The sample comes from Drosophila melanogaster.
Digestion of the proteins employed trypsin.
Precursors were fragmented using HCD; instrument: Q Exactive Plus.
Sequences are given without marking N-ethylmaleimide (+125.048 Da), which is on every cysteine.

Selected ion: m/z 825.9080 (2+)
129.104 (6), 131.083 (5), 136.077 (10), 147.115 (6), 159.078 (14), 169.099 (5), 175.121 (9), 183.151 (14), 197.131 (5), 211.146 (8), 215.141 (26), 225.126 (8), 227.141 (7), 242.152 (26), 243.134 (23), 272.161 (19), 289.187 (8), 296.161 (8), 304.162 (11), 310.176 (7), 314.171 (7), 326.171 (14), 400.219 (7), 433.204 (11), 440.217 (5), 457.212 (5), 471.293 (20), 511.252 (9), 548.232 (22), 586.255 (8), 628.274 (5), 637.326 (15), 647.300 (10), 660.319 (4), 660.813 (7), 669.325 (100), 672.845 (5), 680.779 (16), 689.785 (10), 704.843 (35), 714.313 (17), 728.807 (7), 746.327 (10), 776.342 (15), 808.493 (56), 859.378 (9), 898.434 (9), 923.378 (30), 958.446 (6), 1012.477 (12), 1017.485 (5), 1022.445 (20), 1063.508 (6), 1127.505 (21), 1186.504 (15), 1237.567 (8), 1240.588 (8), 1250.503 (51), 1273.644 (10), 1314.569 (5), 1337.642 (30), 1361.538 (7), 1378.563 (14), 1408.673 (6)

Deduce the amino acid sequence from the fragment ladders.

Neutral precursor mass: 1649.801 Da, from m/z 825.9080 at charge 2+.

y series (read from the C-terminus; start 19.018, water plus a proton):
y1 147.115: +128.097 = K
y2 310.176: +163.061 = Y
y3 457.212: +147.036 = M(+15.99)
y4 586.255: +129.043 = E
y5 714.313: +128.058 = Q
y7 898.434: +184.121 = a gap that may be A + L/I (this step gives no order)
y8 1012.477: +114.043 = N
y9 1127.505: +115.028 = D
y10 1240.588: +113.083 = L/I
y11 1337.642: +97.054 = P
y12 1408.673: +71.031 = A
Whole peptide (MH+) minus the last y ion: 242.14 = a gap that may be E + L/I, or K + N (this step gives no order)

Starting from a proton (1.007), the b series reads from the N-terminus:
b2 243.134: +242.127 = a gap that may be E + L/I, or K + N (this step gives no order)
b3 314.171: +71.037 = A

So far the sequence reads [242.127 Da]APLDN[184.121 Da]QEM(+15.99)YK, with masses in place of the unread parts. L = Leu or Ile.

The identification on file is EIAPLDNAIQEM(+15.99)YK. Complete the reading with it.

The gap of 242.127 is EI, calculated 242.127.
The gap of 184.121 is AI, calculated 184.121.
Calculated mass 1649.797 Da; observed 1649.801 Da.

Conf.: 99%
Matched peaks: y1-H2O+ 129.104, imm Y 136.077, y1+ 147.115, a2+ 215.141, b2-H2O+ 225.126, b2+ 243.134, b3-H2O+ 296.161, y2+ 310.176, b3+ 314.171, int(PLD) 326.171, int(PLDN) 440.217, y3+ 457.212, int(PLDNA) 511.252, y4+ 586.255, y11-CH4SO++ 637.326, y11-H2O++ 660.319, y11-NH3++ 660.813, y11++ 669.325, y12-CH4SO++ 672.845, y12++ 704.843, y5+ 714.313, y7+ 898.434, y8+ 1012.477, y9-CH4SO+ 1063.508, y9+ 1127.505, y10+ 1240.588, y11-CH4SO+ 1273.644, y11+ 1337.642, y12+ 1408.673
Likely co-fragmented peptide: SALQCVM(+15.99)EVDEER [z=2] - b2+ 159.078, y1+ 175.121, b3+ 272.161, y2+ 304.162, b4+ 400.219, y3+ 433.204, y4+ 548.232, b5+ 628.274, y5+ 647.300, y6+ 776.342, y7+ 923.378, y8+ 1022.445, y9+ 1250.503, y10+ 1378.563